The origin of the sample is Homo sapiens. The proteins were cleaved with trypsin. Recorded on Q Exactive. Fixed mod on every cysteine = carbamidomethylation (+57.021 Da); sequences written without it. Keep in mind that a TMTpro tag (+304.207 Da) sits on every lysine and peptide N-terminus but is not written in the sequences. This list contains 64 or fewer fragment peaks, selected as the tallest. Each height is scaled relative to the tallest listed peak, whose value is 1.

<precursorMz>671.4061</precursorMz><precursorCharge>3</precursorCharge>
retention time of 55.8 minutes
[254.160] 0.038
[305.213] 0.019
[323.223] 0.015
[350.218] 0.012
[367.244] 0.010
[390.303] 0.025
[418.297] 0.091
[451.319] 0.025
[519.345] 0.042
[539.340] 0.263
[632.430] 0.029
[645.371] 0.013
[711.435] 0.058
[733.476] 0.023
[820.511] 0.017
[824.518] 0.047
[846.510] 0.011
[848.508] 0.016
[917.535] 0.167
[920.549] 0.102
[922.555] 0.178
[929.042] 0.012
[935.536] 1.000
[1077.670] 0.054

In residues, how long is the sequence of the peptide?
12 amino acid residues.

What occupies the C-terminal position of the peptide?
Lysine, i.e. K.

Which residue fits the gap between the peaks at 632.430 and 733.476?
The spacing comes out at 101.046. That corresponds to threonine (T), residue mass 101.048.

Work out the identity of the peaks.
- internal PR, 254.160
- whole tag, 305.213
- internal PRL, 367.244
- a1, 390.303
- b1, 418.297
- y1, 451.319
- b2, 519.345
- y6²⁺, 539.340
- b3, 632.430
- y3, 711.435
- b4, 733.476
- b5, 820.511
- y4, 824.518
- b6, 935.536
- y6, 1077.670

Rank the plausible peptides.
ITLTSDPRLPYK [99%]

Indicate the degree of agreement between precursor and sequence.
+0.1 ppm, based on a calculated m/z of 671.4060.

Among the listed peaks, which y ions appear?
y1, y3, y4 and y6.